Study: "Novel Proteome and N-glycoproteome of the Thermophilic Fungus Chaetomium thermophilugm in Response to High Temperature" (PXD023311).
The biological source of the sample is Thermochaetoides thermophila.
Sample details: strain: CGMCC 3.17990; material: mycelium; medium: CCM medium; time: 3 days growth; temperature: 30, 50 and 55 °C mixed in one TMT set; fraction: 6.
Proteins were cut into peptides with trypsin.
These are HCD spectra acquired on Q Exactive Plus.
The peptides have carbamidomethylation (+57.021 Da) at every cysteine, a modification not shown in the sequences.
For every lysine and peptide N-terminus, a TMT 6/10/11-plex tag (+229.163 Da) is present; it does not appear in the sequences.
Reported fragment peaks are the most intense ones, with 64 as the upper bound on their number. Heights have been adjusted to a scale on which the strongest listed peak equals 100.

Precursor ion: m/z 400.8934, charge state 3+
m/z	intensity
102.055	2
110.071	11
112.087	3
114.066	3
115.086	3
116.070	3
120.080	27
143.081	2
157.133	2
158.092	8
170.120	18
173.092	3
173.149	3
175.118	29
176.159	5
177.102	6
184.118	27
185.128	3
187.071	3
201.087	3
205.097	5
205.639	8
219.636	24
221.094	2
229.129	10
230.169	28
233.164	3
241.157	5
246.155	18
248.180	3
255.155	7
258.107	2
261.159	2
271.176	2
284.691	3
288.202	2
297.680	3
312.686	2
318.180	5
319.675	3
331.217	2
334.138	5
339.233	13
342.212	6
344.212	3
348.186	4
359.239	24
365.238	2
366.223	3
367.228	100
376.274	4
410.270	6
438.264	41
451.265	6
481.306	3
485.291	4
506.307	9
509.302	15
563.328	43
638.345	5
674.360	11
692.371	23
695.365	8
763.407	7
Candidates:
1. HAAEGFLAR (very high)
Modified residues: only the fixed ones
Formula: C51[13C]4H86N15[15N]O14
Monoisotopic mass: 1199.6614 Da
Mass error: -2.5 ppm
Explained intensity: 87%
Bond coverage: 8 of 8
Source protein: Uncharacterized protein (CTHT_0033990, G0S631)
Protein positions: 43-51
Species: Chaetomium thermophilum
Measured neutral mass: 1199.658 Da
Order not fixed by the main ion series: none
Fragment matches: 102.055 is imm E, 110.071 is imm H, 112.087 is imm R-NH3, 115.086 is int(AA-CO), 120.080 is imm F, 143.081 is int(AA), 157.133 is int(LA-CO), 158.092 is y1-NH3, 173.092 is int(AE-CO), 175.118 is y1, 177.102 is int(GF-CO), 184.118 is b1++, 185.128 is int(LA), 187.071 is int(EG), 201.087 is int(AE), 205.097 is int(GF), 219.636 is b2++, 229.129 is y2-NH3, 230.169 is tag ion, 233.164 is int(FL-CO), 246.155 is y2, 255.155 is b3++, 258.107 is int(AEG), 261.159 is int(FL), 318.180 is int(GFL), 319.675 is b4++, 334.138 is int(EGF), 339.233 is a1, 342.212 is y3-NH3, 348.186 is b5++, 359.239 is y3, 367.228 is b1, 410.270 is a2, 438.264 is b2, 481.306 is a3, 506.307 is y4, 509.302 is b3, 563.328 is y5, 638.345 is b4, 674.360 is y6-H2O, 692.371 is y6, 695.365 is b5, 763.407 is y7